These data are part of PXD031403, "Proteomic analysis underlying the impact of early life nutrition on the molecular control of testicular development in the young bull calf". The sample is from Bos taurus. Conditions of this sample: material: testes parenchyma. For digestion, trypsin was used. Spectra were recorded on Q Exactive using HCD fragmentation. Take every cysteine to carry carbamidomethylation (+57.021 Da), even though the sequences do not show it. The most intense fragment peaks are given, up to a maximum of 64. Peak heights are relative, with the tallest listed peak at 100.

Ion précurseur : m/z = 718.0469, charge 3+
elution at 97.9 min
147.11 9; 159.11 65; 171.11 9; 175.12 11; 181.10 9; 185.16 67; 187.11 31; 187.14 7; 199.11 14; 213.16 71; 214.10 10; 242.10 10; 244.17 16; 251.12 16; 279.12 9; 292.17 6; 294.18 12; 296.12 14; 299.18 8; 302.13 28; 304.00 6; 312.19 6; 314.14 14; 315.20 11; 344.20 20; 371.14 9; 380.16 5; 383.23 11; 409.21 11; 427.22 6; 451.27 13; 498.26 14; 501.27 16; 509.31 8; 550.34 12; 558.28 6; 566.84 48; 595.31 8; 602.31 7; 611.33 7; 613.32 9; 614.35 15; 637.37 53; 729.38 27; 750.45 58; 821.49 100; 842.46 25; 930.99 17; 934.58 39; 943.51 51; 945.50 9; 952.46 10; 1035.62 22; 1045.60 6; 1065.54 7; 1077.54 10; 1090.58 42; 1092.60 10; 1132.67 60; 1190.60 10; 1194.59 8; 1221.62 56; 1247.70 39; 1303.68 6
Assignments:
147.11,y1
558.28,y4
1077.54,y8
1190.60,y9
1303.68,y10
930.99,y15^2
292.17,b2
945.50,b8-NH3
Peptide call: YKDTDLLILFKEDYFTK, strong
Modifications: none
Elemental formula: C103H154N20O30
Explained intensity: 5%
Source protein: Lupus La protein homolog (SSB, P10881)
Residues: 175-191
Observed mass: 2151.119 Da
Further peaks fit a co-eluting peptide: IVMFTIDIGEAPK/2 at m/z 717.39, with b2 213.16, y2 244.17, y3 315.20, b3 344.20, y5 501.27, y6 614.35, y7 729.38, y8 842.46, y9 943.51, y10 1090.58, y11 1221.62